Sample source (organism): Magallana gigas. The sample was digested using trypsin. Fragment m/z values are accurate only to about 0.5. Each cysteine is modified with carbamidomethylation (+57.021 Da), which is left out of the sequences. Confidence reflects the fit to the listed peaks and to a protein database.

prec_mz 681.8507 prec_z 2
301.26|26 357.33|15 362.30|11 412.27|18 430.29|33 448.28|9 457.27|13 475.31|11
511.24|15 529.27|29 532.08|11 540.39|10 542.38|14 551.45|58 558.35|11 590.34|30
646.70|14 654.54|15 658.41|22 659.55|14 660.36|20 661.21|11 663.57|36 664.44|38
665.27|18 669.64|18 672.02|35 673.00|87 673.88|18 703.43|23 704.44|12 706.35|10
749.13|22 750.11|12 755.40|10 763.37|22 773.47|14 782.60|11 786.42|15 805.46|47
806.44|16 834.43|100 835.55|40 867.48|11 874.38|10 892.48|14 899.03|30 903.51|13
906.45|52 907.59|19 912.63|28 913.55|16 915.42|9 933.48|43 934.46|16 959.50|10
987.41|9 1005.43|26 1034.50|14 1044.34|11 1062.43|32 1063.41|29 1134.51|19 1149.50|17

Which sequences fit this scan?
VNDTVMLDIGTGK 0.99

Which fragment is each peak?
301.26 (a3) | 362.30 (y4) | 412.27 (b4-H2O) | 430.29 (b4) | 457.27 (y5-H2O) | 475.31 (y5) | 511.24 (b5-H2O) | 529.27 (b5) | 590.34 (y6) | 660.36 (b6) | 673.00 (prec-H2O^2+) | 703.43 (y7) | 704.44 (y7 iso1) | 755.40 (b7-H2O) | 773.47 (b7) | 834.43 (y8) | 835.55 (y8 iso1) | 933.48 (y9) | 934.46 (y9 iso1) | 1034.50 (y10) | 1149.50 (y11)

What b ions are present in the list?
b4, b5, b6 and b7.

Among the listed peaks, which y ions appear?
y4, y5, y6, y7, y8, y9, y10 and y11.

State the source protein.
40S ribosomal protein S4 (A0A8W8JCH0), residues 167 to 179; it is shared, with other genes numbering 5.